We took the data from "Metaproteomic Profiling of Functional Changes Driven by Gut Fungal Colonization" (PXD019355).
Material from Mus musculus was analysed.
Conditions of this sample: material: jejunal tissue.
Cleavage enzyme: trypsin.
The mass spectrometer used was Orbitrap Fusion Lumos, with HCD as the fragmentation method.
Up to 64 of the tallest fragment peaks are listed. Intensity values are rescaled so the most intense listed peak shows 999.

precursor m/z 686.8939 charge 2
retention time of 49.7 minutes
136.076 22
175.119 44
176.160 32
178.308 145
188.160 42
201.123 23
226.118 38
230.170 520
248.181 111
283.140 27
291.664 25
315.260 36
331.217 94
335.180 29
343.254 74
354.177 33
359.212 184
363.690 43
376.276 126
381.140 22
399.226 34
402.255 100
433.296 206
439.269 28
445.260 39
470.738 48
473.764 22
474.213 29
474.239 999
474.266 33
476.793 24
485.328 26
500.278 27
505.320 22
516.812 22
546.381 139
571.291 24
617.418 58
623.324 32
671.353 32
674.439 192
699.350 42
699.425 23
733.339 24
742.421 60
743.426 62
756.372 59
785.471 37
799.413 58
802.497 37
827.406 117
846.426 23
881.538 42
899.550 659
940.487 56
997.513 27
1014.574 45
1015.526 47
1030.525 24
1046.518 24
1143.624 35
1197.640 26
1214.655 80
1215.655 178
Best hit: (tmt)-EDPQGALGK(tmt) [0.99]
Modified residues: a TMT 6/10/11-plex tag on the N-terminus and a TMT 6/10/11-plex tag on K9
Mass error: -2.3 ppm
Protein match: Epiplakin (Eppk1, Q8R0W0)
Residues: 6116-6124
Species: Mus musculus
Neutral mass: 1371.773 Da
Order taken from the database: none
Annotated peaks: 474.24 -> b2 | 899.55 -> y7 | 230.17 -> tag ion | 433.30 -> y2 | 674.44 -> y5 | 359.21 -> b1 | 546.38 -> y3 | 376.28 -> y1 | 827.41 -> b6 | 331.22 -> a1 | 756.37 -> b5 | 617.42 -> y4 | 799.41 -> a6 | 940.49 -> b7 | 1014.57 -> y8 | 699.35 -> b4 | 226.12 -> PQ internal | 802.50 -> y6 | 785.47 -> y6-NH3 | 354.18 -> PQGA internal | 671.35 -> a4 | 283.14 -> PQG internal | 997.51 -> b8 | 571.29 -> b3